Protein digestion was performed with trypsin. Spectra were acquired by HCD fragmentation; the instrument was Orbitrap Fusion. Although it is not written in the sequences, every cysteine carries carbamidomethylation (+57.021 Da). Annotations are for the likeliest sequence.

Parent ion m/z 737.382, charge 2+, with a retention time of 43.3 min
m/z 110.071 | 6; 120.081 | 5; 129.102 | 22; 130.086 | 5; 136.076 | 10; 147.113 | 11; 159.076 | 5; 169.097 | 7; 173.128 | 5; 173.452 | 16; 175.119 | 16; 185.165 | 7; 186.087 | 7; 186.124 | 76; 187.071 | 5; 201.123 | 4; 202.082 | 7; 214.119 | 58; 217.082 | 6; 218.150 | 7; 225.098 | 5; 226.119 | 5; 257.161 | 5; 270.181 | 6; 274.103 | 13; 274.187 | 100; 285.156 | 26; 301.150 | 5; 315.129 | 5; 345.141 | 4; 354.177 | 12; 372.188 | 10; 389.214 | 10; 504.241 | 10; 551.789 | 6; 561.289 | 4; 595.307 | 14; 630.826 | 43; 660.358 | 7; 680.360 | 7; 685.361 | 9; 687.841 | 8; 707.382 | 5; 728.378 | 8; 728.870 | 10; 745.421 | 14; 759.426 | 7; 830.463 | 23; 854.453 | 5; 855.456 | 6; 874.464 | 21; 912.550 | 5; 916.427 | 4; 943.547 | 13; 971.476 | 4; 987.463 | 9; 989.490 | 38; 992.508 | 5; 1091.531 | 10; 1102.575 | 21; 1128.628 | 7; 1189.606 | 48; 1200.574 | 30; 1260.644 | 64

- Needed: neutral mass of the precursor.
  It is 1472.749 Da, since (m/z − 1.00728) × 2 gives that value.

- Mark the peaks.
  y1 = 175.119, y2 = 274.187, y3 = 389.214, y4 = 504.241, y6 = 745.421, y7 = 874.464, y8 = 989.490, y9 = 1102.575, y9^2+ = 551.789, y10 = 1189.606, y10^2+ = 595.307, y11 = 1260.644, y11^2+ = 630.826, y12^2+ = 680.360, b2 = 214.119, b3 = 285.156, b4 = 372.188, b11 = 1200.574, y8-H2O = 971.476, b4-H2O = 354.177, a2 = 186.124, a3 = 257.161, prec-H2O^2+ = 728.378, prec-NH3^2+ = 728.870, internal-AS = 159.076, internal-SL-CO = 173.128, internal-SL = 201.123

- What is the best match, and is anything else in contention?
  1. NVASLDELKDDVR, 99%

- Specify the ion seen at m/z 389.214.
  m/z 389.214 corresponds to y3, i.e. the last 3 residues (DVR), charge 1+.

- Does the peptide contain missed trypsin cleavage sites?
  1: after K9.